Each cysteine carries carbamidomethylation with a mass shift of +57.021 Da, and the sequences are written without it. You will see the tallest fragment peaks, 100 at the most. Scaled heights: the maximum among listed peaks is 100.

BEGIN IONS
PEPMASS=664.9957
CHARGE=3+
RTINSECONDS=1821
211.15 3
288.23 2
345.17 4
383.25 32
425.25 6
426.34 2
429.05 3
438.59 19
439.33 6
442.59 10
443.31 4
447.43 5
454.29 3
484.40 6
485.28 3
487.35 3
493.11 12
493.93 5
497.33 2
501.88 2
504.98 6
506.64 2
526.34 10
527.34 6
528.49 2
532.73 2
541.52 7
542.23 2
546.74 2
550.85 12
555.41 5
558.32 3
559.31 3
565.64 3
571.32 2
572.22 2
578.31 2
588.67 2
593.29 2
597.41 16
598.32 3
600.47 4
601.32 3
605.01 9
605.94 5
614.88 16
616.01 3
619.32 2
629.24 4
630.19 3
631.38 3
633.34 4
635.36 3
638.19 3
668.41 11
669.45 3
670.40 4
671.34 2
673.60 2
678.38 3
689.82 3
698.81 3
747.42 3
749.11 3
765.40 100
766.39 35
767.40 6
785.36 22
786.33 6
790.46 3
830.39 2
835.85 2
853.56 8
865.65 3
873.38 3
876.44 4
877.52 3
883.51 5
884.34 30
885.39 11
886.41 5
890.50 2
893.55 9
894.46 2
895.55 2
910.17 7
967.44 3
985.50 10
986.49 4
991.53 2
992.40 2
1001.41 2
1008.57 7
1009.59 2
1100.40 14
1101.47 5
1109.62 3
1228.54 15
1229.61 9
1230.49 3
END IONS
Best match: ARPESEDVTDQPAATHIR
Match confidence: almost certain
Monoisotopic mass: 1991.9661 Da
Explained intensity: 69%
Bonds covered: 13 of 17
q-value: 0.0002
Precursor neutral mass: 1991.965 Da
Order taken from the database: A1-R2, P3-E4, S5-E6, I17-R18
Fragment ions:
- 288.23: y2
- 425.25: y3
- 526.34: y4
- 597.41: y5
- 668.41: y6
- 765.40: y7
- 383.25: y7++
- 893.55: y8
- 1008.57: y9
- 504.98: y9++
- 1109.62: y10
- 555.41: y10++
- 605.01: y11++
- 883.51: y16++
- 454.29: b4
- 670.40: b6
- 785.36: b7
- 884.34: b8
- 985.50: b9
- 493.11: b9++
- 1100.40: b10
- 550.85: b10++
- 1228.54: b11
- 614.88: b11++
- 698.81: b13++
- 853.56: b16++
- 747.42: y7-H2O
- 211.15: b2-NH3
- 967.44: b9-H2O
- 426.34: y3 13C
- 598.32: y5 13C
- 669.45: y6 13C
- 671.34: b6 13C
- 766.39: y7 13C
- 786.33: b7 13C
- 885.39: b8 13C
- 894.46: y8 13C
- 986.49: b9 13C
- 1009.59: y9 13C
- 1101.47: b10 13C
- 1229.61: b11 13C

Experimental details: The sample was prepared from Trypanosoma cruzi Dm28c. The sample: strain: Dm28c; genotype: wild type. Proteins were proteolysed with trypsin. Spectrometer: LTQ Orbitrap XL ETD. Fragment masses are of low resolution, good to about 0.5 m/z.